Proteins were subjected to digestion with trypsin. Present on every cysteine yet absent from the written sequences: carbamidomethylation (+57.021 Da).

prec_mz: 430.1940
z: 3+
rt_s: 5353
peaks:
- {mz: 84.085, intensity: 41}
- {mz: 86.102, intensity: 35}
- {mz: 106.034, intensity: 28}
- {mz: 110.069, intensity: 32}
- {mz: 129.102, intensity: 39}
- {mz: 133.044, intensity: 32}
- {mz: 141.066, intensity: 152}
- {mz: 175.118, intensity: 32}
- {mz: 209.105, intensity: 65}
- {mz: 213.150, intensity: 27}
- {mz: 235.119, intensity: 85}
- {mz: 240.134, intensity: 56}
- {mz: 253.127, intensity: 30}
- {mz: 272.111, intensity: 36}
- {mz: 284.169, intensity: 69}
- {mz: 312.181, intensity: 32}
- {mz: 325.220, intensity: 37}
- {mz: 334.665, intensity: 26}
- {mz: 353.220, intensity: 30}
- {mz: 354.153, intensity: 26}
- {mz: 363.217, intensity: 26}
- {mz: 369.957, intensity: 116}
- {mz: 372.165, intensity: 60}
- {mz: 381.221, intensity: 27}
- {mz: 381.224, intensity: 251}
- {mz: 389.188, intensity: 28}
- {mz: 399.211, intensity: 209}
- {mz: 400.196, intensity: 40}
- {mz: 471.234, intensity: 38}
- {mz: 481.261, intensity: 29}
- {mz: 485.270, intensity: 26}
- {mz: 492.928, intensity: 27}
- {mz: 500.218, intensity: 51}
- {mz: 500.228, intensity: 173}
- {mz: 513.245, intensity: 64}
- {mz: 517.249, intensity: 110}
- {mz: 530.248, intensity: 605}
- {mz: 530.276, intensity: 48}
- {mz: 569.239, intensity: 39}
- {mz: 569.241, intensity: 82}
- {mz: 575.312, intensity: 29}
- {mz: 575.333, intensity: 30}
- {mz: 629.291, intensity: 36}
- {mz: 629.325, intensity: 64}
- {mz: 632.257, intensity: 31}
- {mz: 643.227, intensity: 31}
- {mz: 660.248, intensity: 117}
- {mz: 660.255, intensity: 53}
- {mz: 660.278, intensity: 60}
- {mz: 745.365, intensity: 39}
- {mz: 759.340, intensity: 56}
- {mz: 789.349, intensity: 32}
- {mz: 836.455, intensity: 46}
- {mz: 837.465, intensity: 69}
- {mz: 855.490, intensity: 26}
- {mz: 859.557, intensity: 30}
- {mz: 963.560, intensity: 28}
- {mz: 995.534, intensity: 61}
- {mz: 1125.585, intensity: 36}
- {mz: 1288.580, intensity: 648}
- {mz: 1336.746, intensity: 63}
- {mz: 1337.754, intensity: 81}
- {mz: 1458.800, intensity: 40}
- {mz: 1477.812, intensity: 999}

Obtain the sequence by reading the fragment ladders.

The precursor sits at m/z 430.1940 with charge 3+, so the neutral mass is 1287.560 Da.

From a start of water plus a proton (19.018), the y ions read from the C-terminal end:
y1 175.118: +156.100 = R
y2 312.181: +137.063 = H
y3 399.211: +87.030 = S
y4 530.248: +131.037 = M
y5 629.325: +99.077 = V
y6 789.349: +160.024 = C(+57.02)
Gap from the last y ion to MH+: 499.22 = a stretch of undetermined residues

b ions read from the N-terminal end; the starting point is a proton (1.007):
b2 209.105: +208.098 = tentatively A + H, order unknown
b3 372.165: +163.060 = Y
b4 500.228: +128.063 = Q
b5 660.255: +160.027 = C(+57.02)

Combined: [208.098]YQCVMSHR. These steps give only the mass of each gap.

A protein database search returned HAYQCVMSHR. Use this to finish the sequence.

208.098 Da is HA, whose residues add up to 208.096.
Whole peptide: calculated 1287.560 Da, measured 1287.560.

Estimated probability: 0.99
Labelled peaks:
* 175.118 = y1
* 312.181 = y2
* 399.211 = y3
* 530.248 = y4
* 629.325 = y5
* 789.349 = y6
* 209.105 = b2
* 372.165 = b3
* 500.228 = b4
* 660.255 = b5
* 354.153 = b3-H2O
* 643.227 = b5-NH3
* 632.257 = a5
* 110.069 = imm H
* 133.044 = imm C(cam)